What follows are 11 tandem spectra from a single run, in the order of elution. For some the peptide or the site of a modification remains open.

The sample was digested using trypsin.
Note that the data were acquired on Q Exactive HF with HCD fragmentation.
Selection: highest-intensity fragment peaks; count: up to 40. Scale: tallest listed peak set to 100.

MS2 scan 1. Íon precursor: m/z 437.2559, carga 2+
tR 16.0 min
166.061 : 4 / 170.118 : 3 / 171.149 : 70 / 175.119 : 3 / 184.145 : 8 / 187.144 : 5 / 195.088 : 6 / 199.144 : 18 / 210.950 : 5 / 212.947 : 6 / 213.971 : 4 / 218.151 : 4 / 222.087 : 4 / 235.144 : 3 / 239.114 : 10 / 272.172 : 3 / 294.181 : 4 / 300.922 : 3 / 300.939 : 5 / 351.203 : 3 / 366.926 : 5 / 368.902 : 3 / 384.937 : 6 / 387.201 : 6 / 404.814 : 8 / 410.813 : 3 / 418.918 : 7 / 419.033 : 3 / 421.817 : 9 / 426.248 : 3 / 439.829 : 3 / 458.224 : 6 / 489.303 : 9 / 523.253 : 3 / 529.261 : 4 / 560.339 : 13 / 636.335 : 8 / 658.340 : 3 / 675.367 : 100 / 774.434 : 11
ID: VVDAGK(+86.04)AK
How sure: 0.85
Competing matches: anything else [0.15]
Peak annotations: [(171.15, "a_2"), (199.14, "b_2"), (218.15, "y_2"), (458.22, "int(DAGK(+86.04))"), (489.30, "y_4"), (560.34, "y_5"), (658.34, "y_6-NH3"), (675.37, "y_6"), (774.43, "y_7")]

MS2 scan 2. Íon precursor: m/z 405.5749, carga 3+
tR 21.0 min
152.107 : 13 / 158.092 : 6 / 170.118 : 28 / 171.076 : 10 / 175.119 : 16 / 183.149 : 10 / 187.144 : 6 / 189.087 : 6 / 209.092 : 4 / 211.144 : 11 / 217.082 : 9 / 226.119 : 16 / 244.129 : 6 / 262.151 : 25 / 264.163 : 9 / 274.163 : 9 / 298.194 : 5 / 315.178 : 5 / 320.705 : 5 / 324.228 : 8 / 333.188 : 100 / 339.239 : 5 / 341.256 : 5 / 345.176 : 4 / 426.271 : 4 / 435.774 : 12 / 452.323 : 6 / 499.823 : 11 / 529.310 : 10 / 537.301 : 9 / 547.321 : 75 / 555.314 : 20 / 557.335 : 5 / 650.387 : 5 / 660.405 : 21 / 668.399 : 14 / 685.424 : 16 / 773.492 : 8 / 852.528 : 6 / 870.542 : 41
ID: TDKPLLK(+86.04)ASR
How sure: 0.90
Competing matches: none close
Peak annotations: [(158.09, "y_1-NH3"), (175.12, "y_1"), (183.15, "int(PL-CO)"), (189.09, "a_2"), (211.14, "int(PL)"), (217.08, "b_2"), (244.13, "int(DK)"), (262.15, "y_2"), (274.16, "y_4++"), (315.18, "y_3-H2O"), (324.23, "int(PLL)"), (333.19, "y_3"), (339.24, "int(KPL)"), (345.18, "b_3"), (435.77, "y_7++"), (452.32, "int(KPLL)"), (499.82, "y_8++"), (529.31, "y_4-H2O"), (537.30, "b_5-H2O"), (547.32, "y_4"), (555.31, "b_5"), (557.34, "y_9++"), (650.39, "b_6-H2O"), (660.41, "y_5"), (668.40, "b_6"), (773.49, "y_6"), (852.53, "y_7-H2O"), (870.54, "y_7")]

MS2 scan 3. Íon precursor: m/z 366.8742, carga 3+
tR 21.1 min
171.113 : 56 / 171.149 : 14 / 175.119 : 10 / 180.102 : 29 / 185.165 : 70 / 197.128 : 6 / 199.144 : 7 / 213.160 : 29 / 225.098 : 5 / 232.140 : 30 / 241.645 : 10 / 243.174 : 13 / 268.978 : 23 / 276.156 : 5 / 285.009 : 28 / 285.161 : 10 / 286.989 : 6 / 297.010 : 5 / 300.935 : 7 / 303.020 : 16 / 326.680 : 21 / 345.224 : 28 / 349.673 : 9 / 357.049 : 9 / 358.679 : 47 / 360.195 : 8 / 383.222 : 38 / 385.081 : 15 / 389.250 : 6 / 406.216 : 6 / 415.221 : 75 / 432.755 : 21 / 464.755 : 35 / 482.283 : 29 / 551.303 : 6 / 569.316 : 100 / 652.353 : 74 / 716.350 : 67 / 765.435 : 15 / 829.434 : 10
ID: AVVLM(+15.99)SHLGR
How sure: 0.99
Competing matches: none close
Peak annotations: [(171.11, "b_2"), (171.15, "int(VV-CO)"), (175.12, "y_1"), (185.17, "int(VL-CO)"), (199.14, "int(VV)"), (213.16, "int(VL)"), (225.10, "int(SH)"), (232.14, "y_2"), (241.65, "y_4++"), (276.16, "y_5-H2O++"), (285.16, "y_5++"), (326.68, "y_6-CH4SO++"), (345.22, "y_3"), (349.67, "y_6-H2O++"), (358.68, "y_6++"), (360.20, "int(VLM(+15.99))"), (383.22, "y_7-CH4SO++"), (406.22, "y_7-H2O++"), (415.22, "y_7++"), (432.76, "y_8-CH4SO++"), (464.76, "y_8++"), (482.28, "y_4"), (551.30, "y_5-H2O"), (569.32, "y_5"), (652.35, "y_6-CH4SO"), (716.35, "y_6"), (765.44, "y_7-CH4SO"), (829.43, "y_7")]

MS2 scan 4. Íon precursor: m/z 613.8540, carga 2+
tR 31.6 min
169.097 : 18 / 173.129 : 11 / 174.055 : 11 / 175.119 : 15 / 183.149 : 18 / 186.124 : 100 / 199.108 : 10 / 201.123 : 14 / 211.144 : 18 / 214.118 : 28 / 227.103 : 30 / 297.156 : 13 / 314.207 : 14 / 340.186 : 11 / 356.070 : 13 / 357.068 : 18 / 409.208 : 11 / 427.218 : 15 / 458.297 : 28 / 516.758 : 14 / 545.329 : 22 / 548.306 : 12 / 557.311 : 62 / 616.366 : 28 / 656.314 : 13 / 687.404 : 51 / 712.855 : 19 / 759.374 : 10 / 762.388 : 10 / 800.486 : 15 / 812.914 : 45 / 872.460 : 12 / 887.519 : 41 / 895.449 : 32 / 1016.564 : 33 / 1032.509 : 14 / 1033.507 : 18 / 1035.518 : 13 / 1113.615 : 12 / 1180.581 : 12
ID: LPESLAASPK(+86.04)K
How sure: 0.85
Competing matches: anything else [0.15]
Peak annotations: [(173.13, "int(SL-CO)"), (183.15, "a_2"), (199.11, "int(PE-CO)"), (201.12, "int(SL)"), (211.14, "b_2"), (227.10, "int(PE)"), (340.19, "b_3"), (409.21, "b_4-H2O"), (427.22, "b_4"), (458.30, "y_3"), (545.33, "y_4"), (548.31, "y_10-H2O++"), (557.31, "y_10++"), (616.37, "y_5"), (687.40, "y_6"), (800.49, "y_7"), (887.52, "y_8"), (1016.56, "y_9"), (1113.62, "y_10")]

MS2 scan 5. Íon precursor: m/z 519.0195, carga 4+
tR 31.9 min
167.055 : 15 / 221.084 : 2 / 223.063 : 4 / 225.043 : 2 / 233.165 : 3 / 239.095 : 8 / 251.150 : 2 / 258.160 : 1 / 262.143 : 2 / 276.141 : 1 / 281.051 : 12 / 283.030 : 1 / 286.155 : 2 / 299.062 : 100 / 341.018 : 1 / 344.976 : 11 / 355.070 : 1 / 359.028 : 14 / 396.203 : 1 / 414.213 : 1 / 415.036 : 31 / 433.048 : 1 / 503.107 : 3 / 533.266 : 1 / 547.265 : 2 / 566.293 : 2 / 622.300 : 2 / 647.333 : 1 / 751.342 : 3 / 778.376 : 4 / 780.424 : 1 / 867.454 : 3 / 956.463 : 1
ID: HLYHELYHLSK(+86.04)GNTFK
How sure: 0.40
Competing matches: anything else [0.60]
Peak annotations: [(251.15, "b_2"), (276.14, "b_4++"), (396.20, "b_3-H2O"), (414.21, "b_3"), (533.27, "b_4-H2O"), (547.27, "b_8++"), (566.29, "y_5"), (780.42, "y_6"), (867.45, "y_7"), (956.46, "b_7")]

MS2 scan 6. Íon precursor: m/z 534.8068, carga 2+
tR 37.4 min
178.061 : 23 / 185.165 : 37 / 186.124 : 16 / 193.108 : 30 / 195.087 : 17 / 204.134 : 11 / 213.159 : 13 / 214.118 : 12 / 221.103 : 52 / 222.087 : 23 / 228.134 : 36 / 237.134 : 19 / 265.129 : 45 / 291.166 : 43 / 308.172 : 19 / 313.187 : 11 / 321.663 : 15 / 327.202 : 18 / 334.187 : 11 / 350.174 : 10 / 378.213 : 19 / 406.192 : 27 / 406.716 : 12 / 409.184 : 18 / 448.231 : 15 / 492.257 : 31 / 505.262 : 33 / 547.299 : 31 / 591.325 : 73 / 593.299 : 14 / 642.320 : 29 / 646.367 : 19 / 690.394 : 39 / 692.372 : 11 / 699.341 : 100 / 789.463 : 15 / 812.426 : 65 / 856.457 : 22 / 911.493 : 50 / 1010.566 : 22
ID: none found

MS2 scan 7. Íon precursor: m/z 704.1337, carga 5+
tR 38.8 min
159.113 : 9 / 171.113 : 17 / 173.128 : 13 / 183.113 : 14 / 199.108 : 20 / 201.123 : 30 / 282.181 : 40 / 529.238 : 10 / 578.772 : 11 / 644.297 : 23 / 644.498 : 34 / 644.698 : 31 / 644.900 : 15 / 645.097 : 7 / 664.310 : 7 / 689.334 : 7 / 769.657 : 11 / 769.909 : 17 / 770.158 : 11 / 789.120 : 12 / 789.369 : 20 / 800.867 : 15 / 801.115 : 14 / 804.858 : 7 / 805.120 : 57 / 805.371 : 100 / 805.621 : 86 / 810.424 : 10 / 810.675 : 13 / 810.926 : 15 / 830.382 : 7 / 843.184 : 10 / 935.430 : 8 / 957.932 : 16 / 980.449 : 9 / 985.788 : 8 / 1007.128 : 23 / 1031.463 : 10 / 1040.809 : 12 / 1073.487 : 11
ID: LSVPTSEWQRGDVFTCSVM(+15.99)HEALHNHYTQK
How sure: 0.60
Competing matches: anything else [0.40]
Peak annotations: [(173.13, "a_2"), (183.11, "b_2-H2O"), (201.12, "b_2"), (282.18, "b_3-H2O"), (644.30, "y_27^5"), (644.50, "y_27^5 13C"), (644.70, "y_27^5 13C2"), (644.90, "y_27^5 13C3"), (689.33, "y_11++"), (830.38, "y_21+++"), (957.93, "y_16++"), (1007.13, "y_25+++"), (1031.46, "y_17++"), (1040.81, "y_26+++")]

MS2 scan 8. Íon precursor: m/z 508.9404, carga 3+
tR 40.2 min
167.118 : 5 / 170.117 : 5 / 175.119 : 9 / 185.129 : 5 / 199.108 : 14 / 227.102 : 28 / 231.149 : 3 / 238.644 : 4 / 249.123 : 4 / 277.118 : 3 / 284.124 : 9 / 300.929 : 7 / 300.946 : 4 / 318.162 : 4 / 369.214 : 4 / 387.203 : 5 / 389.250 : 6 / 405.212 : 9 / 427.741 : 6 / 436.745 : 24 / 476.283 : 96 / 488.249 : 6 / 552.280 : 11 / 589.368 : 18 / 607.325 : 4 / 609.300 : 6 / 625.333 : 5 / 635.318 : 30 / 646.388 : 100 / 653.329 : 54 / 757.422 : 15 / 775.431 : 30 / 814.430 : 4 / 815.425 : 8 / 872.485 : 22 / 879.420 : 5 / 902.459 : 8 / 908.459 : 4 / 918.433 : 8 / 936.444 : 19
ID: KFEFTPEGISK(+86.04)R
How sure: 0.90
Competing matches: none close
Peak annotations: [(175.12, "y_1"), (199.11, "int(TP)"), (227.10, "int(PE)"), (238.64, "y_3++"), (249.12, "int(FT)"), (277.12, "int(FE)"), (284.12, "int(PEG)"), (318.16, "b_5-H2O++"), (387.20, "b_3-H2O"), (389.25, "y_2"), (405.21, "b_3"), (427.74, "y_7-H2O++"), (436.75, "y_7++"), (476.28, "y_3"), (552.28, "b_4"), (589.37, "y_4"), (625.33, "a_5"), (635.32, "b_5-H2O"), (646.39, "y_5"), (653.33, "b_5"), (757.42, "y_6-H2O"), (775.43, "y_6"), (872.49, "y_7"), (879.42, "b_7"), (918.43, "b_8-H2O"), (936.44, "b_8")]

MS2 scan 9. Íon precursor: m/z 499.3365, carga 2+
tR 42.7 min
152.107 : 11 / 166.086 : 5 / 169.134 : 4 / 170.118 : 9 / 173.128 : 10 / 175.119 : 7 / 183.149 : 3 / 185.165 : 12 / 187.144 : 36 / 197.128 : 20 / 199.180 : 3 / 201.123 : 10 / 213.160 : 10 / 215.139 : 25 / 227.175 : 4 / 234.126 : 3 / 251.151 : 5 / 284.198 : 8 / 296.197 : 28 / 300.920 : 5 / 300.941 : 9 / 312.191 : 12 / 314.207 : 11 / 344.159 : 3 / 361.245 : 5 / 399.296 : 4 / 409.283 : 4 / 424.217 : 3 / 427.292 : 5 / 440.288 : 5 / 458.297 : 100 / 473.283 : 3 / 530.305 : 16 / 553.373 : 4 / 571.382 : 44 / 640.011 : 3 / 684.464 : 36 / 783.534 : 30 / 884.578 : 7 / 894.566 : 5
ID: LTVLLPK(+86.04)K
How sure: 0.85
Competing matches: anything else [0.15]
Peak annotations: [(173.13, "int(TV-CO)"), (185.17, "int(VL-CO)"), (187.14, "a_2"), (197.13, "b_2-H2O"), (199.18, "int(LL-CO)"), (201.12, "int(TV)"), (213.16, "int(VL)"), (215.14, "b_2"), (227.18, "int(LL)"), (284.20, "int(PK(+86.04)-CO)"), (296.20, "b_3-H2O"), (312.19, "int(PK(+86.04))"), (314.21, "b_3"), (361.25, "y_2"), (399.30, "a_4"), (409.28, "b_4-H2O"), (427.29, "b_4"), (440.29, "y_3-H2O"), (458.30, "y_3"), (553.37, "y_4-H2O"), (571.38, "y_4"), (684.46, "y_5"), (783.53, "y_6"), (884.58, "y_7")]

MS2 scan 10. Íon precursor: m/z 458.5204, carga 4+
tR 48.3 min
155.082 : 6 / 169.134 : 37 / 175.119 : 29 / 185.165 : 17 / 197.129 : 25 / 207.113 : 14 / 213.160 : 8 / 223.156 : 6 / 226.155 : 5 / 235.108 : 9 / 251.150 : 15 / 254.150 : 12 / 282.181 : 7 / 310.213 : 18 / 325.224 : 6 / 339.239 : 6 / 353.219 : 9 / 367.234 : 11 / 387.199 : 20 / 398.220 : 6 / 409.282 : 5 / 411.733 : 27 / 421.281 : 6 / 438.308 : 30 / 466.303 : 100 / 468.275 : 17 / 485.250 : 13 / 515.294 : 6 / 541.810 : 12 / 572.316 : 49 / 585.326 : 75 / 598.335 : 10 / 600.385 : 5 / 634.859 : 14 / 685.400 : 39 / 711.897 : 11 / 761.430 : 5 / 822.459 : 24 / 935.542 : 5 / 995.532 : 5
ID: PVLVGPVSFLHLGKPDR
How sure: 0.99
Competing matches: none close
Peak annotations: [(155.08, "int(GP)"), (169.13, "a_2"), (175.12, "y_1"), (185.17, "int(VL-CO)"), (197.13, "b_2"), (207.11, "int(SF-CO)"), (213.16, "int(VL)"), (223.16, "int(LH-CO)"), (226.16, "int(KP)"), (235.11, "int(SF)"), (251.15, "int(LH)"), (254.15, "int(VGP)"), (310.21, "b_3"), (353.22, "int(VGPV)"), (367.23, "int(LVGP)"), (387.20, "y_3"), (398.22, "int(FLH)"), (409.28, "b_4"), (411.73, "y_7++"), (438.31, "a_5"), (466.30, "b_5"), (468.28, "y_8++"), (485.25, "int(SFLH)"), (515.29, "y_4"), (541.81, "y_9++"), (572.32, "y_5"), (585.33, "y_10++"), (634.86, "y_11++"), (685.40, "y_6"), (711.90, "y_13++"), (761.43, "y_14++"), (822.46, "y_7"), (935.54, "y_8")]

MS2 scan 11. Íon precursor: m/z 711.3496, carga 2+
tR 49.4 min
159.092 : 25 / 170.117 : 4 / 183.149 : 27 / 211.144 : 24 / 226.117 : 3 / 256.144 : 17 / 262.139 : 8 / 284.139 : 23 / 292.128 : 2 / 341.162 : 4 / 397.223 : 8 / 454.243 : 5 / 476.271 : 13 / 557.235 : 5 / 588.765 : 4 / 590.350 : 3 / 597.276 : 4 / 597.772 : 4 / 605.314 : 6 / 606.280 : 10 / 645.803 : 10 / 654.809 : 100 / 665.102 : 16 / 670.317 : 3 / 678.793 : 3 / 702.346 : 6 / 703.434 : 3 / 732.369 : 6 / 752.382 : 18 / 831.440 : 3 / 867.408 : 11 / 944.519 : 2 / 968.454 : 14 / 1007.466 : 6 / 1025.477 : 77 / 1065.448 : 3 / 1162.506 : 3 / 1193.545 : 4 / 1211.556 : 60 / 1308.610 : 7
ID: LPWGTDFEK(+86.04)DK
How sure: 0.90
Competing matches: none close
Peak annotations: [(159.09, "immonium W"), (183.15, "a_2"), (211.14, "b_2"), (256.14, "int(PW-CO)"), (262.14, "y_2"), (284.14, "int(PW)"), (341.16, "int(PWG)"), (397.22, "b_3"), (454.24, "b_4"), (476.27, "y_3"), (557.24, "int(PWGTD)"), (597.28, "y_9-H2O++"), (597.77, "y_9-NH3++"), (605.31, "y_4"), (606.28, "y_9++"), (645.80, "y_10-H2O++"), (654.81, "y_10++"), (670.32, "b_6"), (702.35, "parent-H2O++"), (752.38, "y_5"), (867.41, "y_6"), (968.45, "y_7"), (1007.47, "y_8-H2O"), (1025.48, "y_8"), (1193.55, "y_9-H2O"), (1211.56, "y_9"), (1308.61, "y_10")]